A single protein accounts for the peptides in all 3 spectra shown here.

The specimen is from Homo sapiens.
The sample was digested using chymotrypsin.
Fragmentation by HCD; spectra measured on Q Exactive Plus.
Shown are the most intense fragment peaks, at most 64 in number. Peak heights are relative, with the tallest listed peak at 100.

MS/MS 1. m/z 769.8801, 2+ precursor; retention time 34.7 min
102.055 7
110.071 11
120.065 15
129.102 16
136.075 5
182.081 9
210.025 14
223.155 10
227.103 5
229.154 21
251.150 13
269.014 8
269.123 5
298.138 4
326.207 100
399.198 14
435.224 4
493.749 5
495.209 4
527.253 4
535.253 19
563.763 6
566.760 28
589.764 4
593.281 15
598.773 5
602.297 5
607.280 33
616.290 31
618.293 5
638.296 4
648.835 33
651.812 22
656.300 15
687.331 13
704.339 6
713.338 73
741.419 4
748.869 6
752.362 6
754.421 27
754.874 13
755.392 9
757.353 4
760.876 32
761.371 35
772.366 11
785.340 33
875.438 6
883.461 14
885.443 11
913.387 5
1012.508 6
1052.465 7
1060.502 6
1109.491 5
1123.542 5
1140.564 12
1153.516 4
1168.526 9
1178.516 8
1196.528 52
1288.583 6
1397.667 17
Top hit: (ac)-AERQEEQRGSPPL
Estimated probability: 99%
Fragment ions:
102.055 7 immonium E
110.071 11 ?
120.065 15 ?
129.102 16 ?
136.075 5 ?
182.081 9 ?
210.025 14 ?
223.155 10 ?
227.103 5 ?
229.154 21 y2
251.150 13 ?
269.014 8 ?
269.123 5 ?
298.138 4 ?
326.207 100 y3
399.198 14 b3
435.224 4 ?
493.749 5 ?
495.209 4 ?
527.253 4 b4
535.253 19 b8++
563.763 6 b9++
566.760 28 ?
589.764 4 ?
593.281 15 ?
598.773 5 b10-NH3++
602.297 5 ?
607.280 33 b10++
616.290 31 ?
618.293 5 ?
638.296 4 ?
648.835 33 y11++
651.812 22 ?
656.300 15 b5
687.331 13 ?
704.339 6 b12++
713.338 73 ?
741.419 4 ?
748.869 6 ?
752.362 6 ?
754.421 27 y7
754.874 13 ?
755.392 9 ?
757.353 4 ?
760.876 32 precursor-H2O++
761.371 35 precursor-NH3++
772.366 11 ?
785.340 33 b6
875.438 6 ?
883.461 14 y8
885.443 11 ?
913.387 5 ?
1012.508 6 y9
1052.465 7 b8-NH3
1060.502 6 ?
1109.491 5 b9-NH3
1123.542 5 y10-NH3
1140.564 12 y10
1153.516 4 ?
1168.526 9 ?
1178.516 8 ?
1196.528 52 b10-NH3
1288.583 6 ?
1397.667 17 ?

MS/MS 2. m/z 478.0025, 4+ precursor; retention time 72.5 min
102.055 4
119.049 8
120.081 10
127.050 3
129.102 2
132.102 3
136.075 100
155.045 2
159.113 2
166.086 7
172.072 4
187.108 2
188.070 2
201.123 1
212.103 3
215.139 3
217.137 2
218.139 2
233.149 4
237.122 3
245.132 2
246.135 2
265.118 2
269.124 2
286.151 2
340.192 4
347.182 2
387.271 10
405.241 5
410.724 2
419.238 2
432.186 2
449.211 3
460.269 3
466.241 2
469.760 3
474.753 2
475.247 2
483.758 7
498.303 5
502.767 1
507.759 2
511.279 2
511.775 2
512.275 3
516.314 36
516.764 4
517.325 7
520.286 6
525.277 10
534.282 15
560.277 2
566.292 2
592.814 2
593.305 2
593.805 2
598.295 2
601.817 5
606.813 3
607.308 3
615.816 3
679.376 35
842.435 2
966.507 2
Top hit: GNGKRPNLETYYERVL
Estimated probability: 99%
Fragment ions:
102.055 4 immonium E
119.049 8 ?
120.081 10 ?
127.050 3 ?
129.102 2 ?
132.102 3 y1
136.075 100 immonium Y
155.045 2 b2-NH3
159.113 2 ?
166.086 7 ?
172.072 4 b2
187.108 2 ?
188.070 2 ?
201.123 1 ?
212.103 3 PN internal
215.139 3 ?
217.137 2 ?
218.139 2 ?
233.149 4 ?
237.122 3 TY-CO internal
245.132 2 ?
246.135 2 ?
265.118 2 TY internal
269.124 2 ?
286.151 2 ER internal
340.192 4 y5++
347.182 2 ?
387.271 10 y3
405.241 5 ?
410.724 2 b8-NH3++
419.238 2 b8++
432.186 2 ?
449.211 3 YER internal
460.269 3 ?
466.241 2 ?
469.760 3 ?
474.753 2 b9-H2O++
475.247 2 b9-NH3++
483.758 7 b9++
498.303 5 y4-H2O
502.767 1 ?
507.759 2 ?
511.279 2 ?
511.775 2 ?
512.275 3 ?
516.314 36 y4
516.764 4 ?
517.325 7 ?
520.286 6 ?
525.277 10 b10-H2O++
534.282 15 b10++
560.277 2 b14+++
566.292 2 ?
592.814 2 ?
593.305 2 y9++
593.805 2 y9++ 13C
598.295 2 ?
601.817 5 ?
606.813 3 b11-H2O++
607.308 3 ?
615.816 3 b11++
679.376 35 y5
842.435 2 y6
966.507 2 b9

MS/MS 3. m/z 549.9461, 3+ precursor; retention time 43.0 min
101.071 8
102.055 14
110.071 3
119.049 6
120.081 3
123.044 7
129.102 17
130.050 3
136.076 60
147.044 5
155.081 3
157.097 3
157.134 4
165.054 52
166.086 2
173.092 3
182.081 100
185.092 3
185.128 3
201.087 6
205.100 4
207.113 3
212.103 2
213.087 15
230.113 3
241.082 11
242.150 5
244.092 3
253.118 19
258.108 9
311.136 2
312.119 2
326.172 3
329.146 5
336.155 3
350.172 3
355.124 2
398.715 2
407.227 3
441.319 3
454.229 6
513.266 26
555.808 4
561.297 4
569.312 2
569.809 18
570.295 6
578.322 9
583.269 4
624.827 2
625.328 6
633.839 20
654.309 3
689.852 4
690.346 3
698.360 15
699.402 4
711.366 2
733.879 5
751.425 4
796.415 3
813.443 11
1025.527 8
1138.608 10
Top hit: KKLAEENPDLQEAY
Estimated probability: 99%
Fragment ions:
101.071 8 immonium Q
102.055 14 immonium E
110.071 3 ?
119.049 6 ?
120.081 3 ?
123.044 7 ?
129.102 17 b2++
130.050 3 ?
136.076 60 immonium Y
147.044 5 ?
155.081 3 ?
157.097 3 ?
157.134 4 LA-CO internal
165.054 52 ?
166.086 2 ?
173.092 3 AE-CO internal
182.081 100 y1
185.092 3 PD-CO internal
185.128 3 LA internal
201.087 6 AE internal
205.100 4 ?
207.113 3 ?
212.103 2 NP internal
213.087 15 PD internal
230.113 3 QE-CO internal
241.082 11 ?
242.150 5 LQ internal
244.092 3 EN internal
253.118 19 y2
258.108 9 QE internal
311.136 2 QEA-H2O internal
312.119 2 ?
326.172 3 PDL internal
329.146 5 QEA internal
336.155 3 ?
350.172 3 ?
355.124 2 ?
398.715 2 b7-NH3++
407.227 3 b7++
441.319 3 b4
454.229 6 PDLQ internal
513.266 26 b9++
555.808 4 ?
561.297 4 b10-NH3++
569.312 2 ?
569.809 18 b10++
570.295 6 ?
578.322 9 ?
583.269 4 PDLQE internal
624.827 2 b11-H2O++
625.328 6 b11-NH3++
633.839 20 b11++
654.309 3 PDLQEA internal
689.852 4 b12-NH3++
690.346 3 ?
698.360 15 b12++
699.402 4 b6
711.366 2 ?
733.879 5 b13++
751.425 4 ?
796.415 3 b7-NH3
813.443 11 b7
1025.527 8 b9
1138.608 10 b10

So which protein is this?
Ganglioside-induced differentiation-associated protein 1 (GDAP1, Q8TB36).

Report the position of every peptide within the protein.
AERQEEQRGSPPL (2-14), KKLAEENPDLQEAY (172-185), GNGKRPNLETYYERVL (269-284).

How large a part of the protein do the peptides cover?
12% coverage, from 43 of 358 residues.